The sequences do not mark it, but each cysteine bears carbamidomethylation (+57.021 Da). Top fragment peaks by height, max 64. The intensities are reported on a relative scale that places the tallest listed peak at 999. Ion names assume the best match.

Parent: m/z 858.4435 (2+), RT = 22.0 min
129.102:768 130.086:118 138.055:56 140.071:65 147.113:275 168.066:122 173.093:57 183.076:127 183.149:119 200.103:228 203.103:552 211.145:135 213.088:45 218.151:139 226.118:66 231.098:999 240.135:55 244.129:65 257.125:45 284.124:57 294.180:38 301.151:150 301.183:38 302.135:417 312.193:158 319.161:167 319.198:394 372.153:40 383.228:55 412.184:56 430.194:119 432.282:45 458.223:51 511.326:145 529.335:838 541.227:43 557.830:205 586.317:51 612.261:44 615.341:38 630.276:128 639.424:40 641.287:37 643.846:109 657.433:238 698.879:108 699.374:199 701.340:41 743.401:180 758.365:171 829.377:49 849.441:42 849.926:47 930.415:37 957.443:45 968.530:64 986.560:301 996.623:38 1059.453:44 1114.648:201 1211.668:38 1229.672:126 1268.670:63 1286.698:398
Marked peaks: y1 +K (147.113), y2 +A (218.151), y3 +T (319.198), y4 +L (432.282), y5 +P (529.335), y6 +K (657.433), y9 +EAE (986.560), y10 +K (1114.648), y10(2+) (557.830), y11 +D (1229.672), y11(2+) (615.341), y12 +G (1286.698), y12(2+) (643.846), y14(2+) +AQ (743.401), b2 +TE (231.098), b3 +A (302.135), b4 +Q (430.194), b9 (930.415), b10 +E (1059.453), y1-18 (129.102), y1-17 (130.086), y3-18 (301.183), y5-18 (511.326), y6-18 (639.424), y11-18 (1211.668), y13-18(2+) (698.879), y13-17(2+) (699.374), b2-18 (213.088), b3-18 (284.124), b4-18 (412.184), a2 (203.103), p-18(2+) (849.441), p-17(2+) (849.926), int(TA) (173.093), int(PL-28) (183.149), int(AQ) (200.103), int(PL) (211.145), int(DK) (244.129), int(AQG) (257.125), int(PLT-18) (294.180), int(GDK) (301.151), int(PLT) (312.193), int(AQGD) (372.153), int(PLTA) (383.228), int(KEAE) (458.223)
Ranked matches: {"TEAQGDKEAEKPLTAK": "near certain, 99%"}
PTMs: none
Chemical formula: C72H122N20O28
Precursor error: -0.8 ppm
Matched intensity: 86%
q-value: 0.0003
From protein: Thioredoxin domain-containing protein (TDE_2372, Q73K50)
Protein's organism: Treponema denticola

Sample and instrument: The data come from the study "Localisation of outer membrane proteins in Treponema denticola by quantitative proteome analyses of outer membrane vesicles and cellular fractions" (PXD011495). Taxonomy: Treponema denticola ATCC 35405. Experimental condition: strain: ATCC 35405. Proteins were cut into peptides with trypsin. How were the spectra acquired? On Q Exactive, using HCD.